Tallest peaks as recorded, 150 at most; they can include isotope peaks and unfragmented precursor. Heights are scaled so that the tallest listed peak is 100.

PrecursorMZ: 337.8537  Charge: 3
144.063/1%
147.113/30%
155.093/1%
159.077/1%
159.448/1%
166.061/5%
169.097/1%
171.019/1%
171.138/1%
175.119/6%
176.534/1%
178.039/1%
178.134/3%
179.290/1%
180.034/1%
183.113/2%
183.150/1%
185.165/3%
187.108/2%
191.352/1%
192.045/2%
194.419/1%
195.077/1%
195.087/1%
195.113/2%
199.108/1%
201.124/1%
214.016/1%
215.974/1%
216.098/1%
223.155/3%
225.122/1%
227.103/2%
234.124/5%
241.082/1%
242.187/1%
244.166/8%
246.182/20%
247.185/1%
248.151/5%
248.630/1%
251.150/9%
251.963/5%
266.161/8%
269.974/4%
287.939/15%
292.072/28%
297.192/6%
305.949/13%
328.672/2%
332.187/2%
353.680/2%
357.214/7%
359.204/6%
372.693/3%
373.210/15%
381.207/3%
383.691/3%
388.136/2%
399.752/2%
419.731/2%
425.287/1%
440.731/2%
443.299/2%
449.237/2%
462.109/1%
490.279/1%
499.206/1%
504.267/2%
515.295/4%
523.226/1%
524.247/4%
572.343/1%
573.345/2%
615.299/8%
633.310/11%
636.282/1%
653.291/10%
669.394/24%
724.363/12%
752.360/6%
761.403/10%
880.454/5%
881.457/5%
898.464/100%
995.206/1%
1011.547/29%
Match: LHKEEEVK
Posterior probability: 99%
Monoisotopic mass: 1010.5397 Da; Precursor error: -0.4 ppm; Backbone bonds with an ion: 6 of 7; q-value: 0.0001; Protein: Isoleucine--tRNA ligase, cytoplasmic (Iars1, Q8BU30); Species: Mus musculus; Precursor neutral mass: 1010.539 Da; Order taken from the database: none
Fragment ions:
y1: 147.113
y2: 246.182
y4: 504.267
y5: 633.310
y6: 761.403
y6++: 381.207
y7: 898.464
b2: 251.150
b6++: 383.691
y3-H2O: 357.214
y5-H2O: 615.299
y6-NH3++: 372.693
y7-H2O: 880.454
y7-H2O++: 440.731
b4-H2O: 490.279
a2: 223.155
p: 1011.547
internal HK: 266.161
internal EEE: 388.136
internal HKEE: 524.247
y2 isotope: 247.185
y7-H2O isotope: 881.457

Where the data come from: Derived from Mus musculus. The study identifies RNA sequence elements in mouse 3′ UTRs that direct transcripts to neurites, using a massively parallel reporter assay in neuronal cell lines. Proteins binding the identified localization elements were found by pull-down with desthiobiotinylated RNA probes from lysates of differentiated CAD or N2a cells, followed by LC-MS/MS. Sample details: material: RNA pull-down eluate from differentiated neuronal cell lysate; extract: desthiobiotinylated RNA affinity purification. The enzyme used for digestion was trypsin. The experiment used Q Exactive HF as its mass spectrometer. Charge deconvolution was applied to those fragments whose charge was readable.